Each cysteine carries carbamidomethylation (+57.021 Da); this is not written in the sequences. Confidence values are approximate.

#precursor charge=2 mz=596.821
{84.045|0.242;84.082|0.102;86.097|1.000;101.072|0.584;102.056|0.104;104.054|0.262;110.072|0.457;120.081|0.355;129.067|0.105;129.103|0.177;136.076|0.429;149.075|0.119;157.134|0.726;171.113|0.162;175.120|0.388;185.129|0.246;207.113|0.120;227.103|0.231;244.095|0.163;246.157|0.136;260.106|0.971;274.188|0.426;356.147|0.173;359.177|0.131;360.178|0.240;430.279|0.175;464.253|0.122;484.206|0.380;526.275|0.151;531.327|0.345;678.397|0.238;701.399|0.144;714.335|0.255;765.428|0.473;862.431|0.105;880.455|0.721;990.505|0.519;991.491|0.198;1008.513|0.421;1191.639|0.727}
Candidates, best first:
1. ALQDSFTAIAR (firm, 99%)
Modified residues: none | Formula: C52H85N15O17 | Share of listed intensity explained: 53% | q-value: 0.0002 | Source protein: Enoyl-CoA hydratase echA8 (echA3, A0ABY3YXT7) | Location: 80-90 | Species: Streptomyces rimosus | Neutral mass: 1191.627 Da
Labelled peaks: 175.120: y1, 246.157: y2, 430.279: y4, 531.327: y5, 678.397: y6, 765.428: y7, 880.455: y8, 1008.513: y9, 185.129: b2, 990.505: y9-H2O, 991.491: y9-NH3, 157.134: a2, 244.095: internal-QD, 84.045: imm. Q-NH3, 86.097: imm. L/I, 101.072: imm. Q, 120.081: imm. F

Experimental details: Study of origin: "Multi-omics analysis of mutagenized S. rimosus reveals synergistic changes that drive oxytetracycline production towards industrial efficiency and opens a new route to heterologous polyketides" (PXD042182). Taxon: Streptomyces rimosus subsp. rimosus. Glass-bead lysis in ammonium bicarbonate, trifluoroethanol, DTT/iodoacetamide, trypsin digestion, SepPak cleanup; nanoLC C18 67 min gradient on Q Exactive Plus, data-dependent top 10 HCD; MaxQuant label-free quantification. Recorded for this sample: material: cells. Cleavage enzyme: trypsin. Where isotope peaks gave a fragment's charge, it was converted to its singly charged m/z.